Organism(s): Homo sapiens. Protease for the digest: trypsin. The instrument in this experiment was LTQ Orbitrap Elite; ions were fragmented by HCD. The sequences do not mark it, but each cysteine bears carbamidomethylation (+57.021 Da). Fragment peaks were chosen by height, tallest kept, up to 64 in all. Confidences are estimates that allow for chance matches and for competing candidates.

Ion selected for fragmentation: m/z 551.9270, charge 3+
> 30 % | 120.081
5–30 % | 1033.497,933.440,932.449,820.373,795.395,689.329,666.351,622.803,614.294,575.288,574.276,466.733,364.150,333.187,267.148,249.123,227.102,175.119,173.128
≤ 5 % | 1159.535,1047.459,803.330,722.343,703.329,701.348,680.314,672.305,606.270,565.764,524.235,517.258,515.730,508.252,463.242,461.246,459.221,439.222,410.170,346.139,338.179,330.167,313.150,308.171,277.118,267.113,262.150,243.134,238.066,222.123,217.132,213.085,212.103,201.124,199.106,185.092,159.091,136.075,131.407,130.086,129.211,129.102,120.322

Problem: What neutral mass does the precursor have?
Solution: That works out to 1652.759 Da: (m/z − 1.00728) × 3.

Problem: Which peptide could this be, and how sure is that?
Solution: FFDPNTHENLTYR (0.99)

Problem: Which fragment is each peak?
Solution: y(1) 175.119, y(2) 338.179, y(3) 439.222, y(5) 666.351, y(6) 795.395, y(7) 932.449, y(7)^2+ 466.733, y(8) 1033.497, y(8)^2+ 517.258, y(9)^2+ 574.276, y(10)^2+ 622.803, y(11)^2+ 680.314, b(3) 410.170, y(8)-H2O^2+ 508.252, y(9)-NH3^2+ 565.764, y(10)-NH3^2+ 614.294, a(2) 267.148, internal-DP-CO 185.092, internal-PN 212.103, internal-DP 213.085, internal-PNT 313.150, Imm-F 120.081, Imm-Y 136.075

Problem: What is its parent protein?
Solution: Plectin (PLEC, Q15149), residues 3649 to 3661.

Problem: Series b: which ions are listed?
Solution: b3.